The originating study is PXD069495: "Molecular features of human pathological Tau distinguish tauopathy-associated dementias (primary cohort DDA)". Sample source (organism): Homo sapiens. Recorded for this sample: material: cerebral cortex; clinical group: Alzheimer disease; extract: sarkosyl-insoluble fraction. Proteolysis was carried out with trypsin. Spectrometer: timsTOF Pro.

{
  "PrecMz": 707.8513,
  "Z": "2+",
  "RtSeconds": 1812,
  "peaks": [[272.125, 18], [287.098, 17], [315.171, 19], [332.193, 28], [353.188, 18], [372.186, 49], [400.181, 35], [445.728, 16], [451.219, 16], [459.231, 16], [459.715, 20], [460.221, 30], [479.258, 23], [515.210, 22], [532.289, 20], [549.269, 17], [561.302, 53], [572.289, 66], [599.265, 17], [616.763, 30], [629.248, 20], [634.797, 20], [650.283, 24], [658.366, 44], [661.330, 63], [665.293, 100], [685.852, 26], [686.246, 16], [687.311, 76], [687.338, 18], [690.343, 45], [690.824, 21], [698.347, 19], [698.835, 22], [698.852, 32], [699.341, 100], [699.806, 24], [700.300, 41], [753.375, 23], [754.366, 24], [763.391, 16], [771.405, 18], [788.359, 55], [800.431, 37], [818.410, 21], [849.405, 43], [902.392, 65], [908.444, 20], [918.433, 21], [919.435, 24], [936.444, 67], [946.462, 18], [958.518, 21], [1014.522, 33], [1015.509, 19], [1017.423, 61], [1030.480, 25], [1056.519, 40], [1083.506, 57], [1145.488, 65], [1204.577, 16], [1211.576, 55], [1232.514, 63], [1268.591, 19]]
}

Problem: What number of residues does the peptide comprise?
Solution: The peptide is 12 residues long.

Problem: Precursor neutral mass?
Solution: Taking the proton mass 1.00728 off the m/z and then multiplying by 2 gives 1413.688 Da.

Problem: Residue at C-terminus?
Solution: Residue: lysine (K).

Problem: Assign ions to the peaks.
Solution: 315.17 y3-NH3, 332.19 y3, 459.72 b8-H2O²⁺, 479.26 y4, 532.29 b4, 549.27 y5-NH3, 634.80 b11²⁺, 661.33 b5, 698.85 precursor-H2O²⁺, 699.34 precursor-NH3²⁺, 754.37 y7, 849.41 b7, 908.44 a8, 918.43 b8-H2O, 919.44 b8-H2O 13C, 936.44 b8, 1030.48 y9, 1083.51 b9, 1211.58 b10, 1268.59 b11

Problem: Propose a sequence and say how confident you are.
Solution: REVFESTSFQGK
Match confidence: 99%
Competing matches: -

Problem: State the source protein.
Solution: F-box only protein 41 (FBXO41, Q8TF61), residues 81 to 92.

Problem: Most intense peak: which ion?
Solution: m/z 699.341 is due to precursor-NH3²⁺, that is, the whole peptide after loss of ammonia.